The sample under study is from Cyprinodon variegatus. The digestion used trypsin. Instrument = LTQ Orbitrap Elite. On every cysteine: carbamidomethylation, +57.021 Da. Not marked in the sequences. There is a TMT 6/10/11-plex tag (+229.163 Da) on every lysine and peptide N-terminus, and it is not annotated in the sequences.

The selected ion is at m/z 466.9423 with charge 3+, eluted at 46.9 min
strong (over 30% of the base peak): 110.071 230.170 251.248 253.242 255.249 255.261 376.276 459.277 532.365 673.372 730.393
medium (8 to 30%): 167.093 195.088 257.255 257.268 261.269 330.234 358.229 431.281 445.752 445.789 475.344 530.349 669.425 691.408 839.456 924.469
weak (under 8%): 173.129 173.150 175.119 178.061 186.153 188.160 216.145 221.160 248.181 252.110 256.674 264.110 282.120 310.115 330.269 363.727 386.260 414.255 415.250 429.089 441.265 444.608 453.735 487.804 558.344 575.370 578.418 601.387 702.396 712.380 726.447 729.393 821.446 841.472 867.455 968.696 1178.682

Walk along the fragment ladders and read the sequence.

The precursor, m/z 466.9423 with charge state 3+, has neutral mass 1397.805 Da.

The y ladder begins at 19.018 (water plus a proton) and is read from the C-terminus:
y1 376.276: +357.258 = K(+229.16)
y2 475.344: +99.068 = V
y3 532.365: +57.021 = G
y4 669.425: +137.060 = H
y5 726.447: +57.022 = G
y6 841.472: +115.025 = a gap consistent with D
Step from the last y ion to MH+: 557.34 = unidentified residues

The b ladder begins at 1.007 (a proton) and is read from the N-terminus:
b1 358.229: +357.222 = Q with the terminal +229.16
b2 459.277: +101.048 = T
b3 558.344: +99.067 = V
b4 673.372: +115.028 = a gap consistent with D
b5 730.393: +57.021 = G
b6 867.455: +137.062 = H
b7 924.469: +57.014 = G
The gap from the last b ion to the whole peptide (MH+, less water) is 456.33, which corresponds to a gap that could be K(+229.16) + V

So far the sequence reads QTV{115.028}GHGVK, with masses in place of the unread parts.

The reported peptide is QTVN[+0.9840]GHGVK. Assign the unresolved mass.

Gap 115.028 -> N[+0.9840] (115.027)
Peptide mass: 1397.803 Da (calculated).

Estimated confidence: confident, 99%
Marked peaks: 110.071 (imm H) | 532.365 (y3) | 673.372 (b4) | 730.393 (b5) | 230.170 (intact tag) | 376.276 (y1) | 459.277 (b2) | 358.229 (b1) | 669.425 (y4) | 839.456 (a6) | 475.344 (y2) | 167.093 (int. GH-CO) | 195.088 (int. GH) | 530.349 (a3) | 330.234 (a1) | 924.469 (b7) | 431.281 (a2) | 558.344 (b3) | 867.455 (b6) | 702.396 (a5) | 726.447 (y5) | 252.110 (int. GHG) | 841.472 (y6) | 441.265 (b2-H2O) | 712.380 (b5-H2O) | 453.735 (b7-H2O(2+)) | 310.115 (int. N[+0.9840]GH) | 363.727 (y5(2+))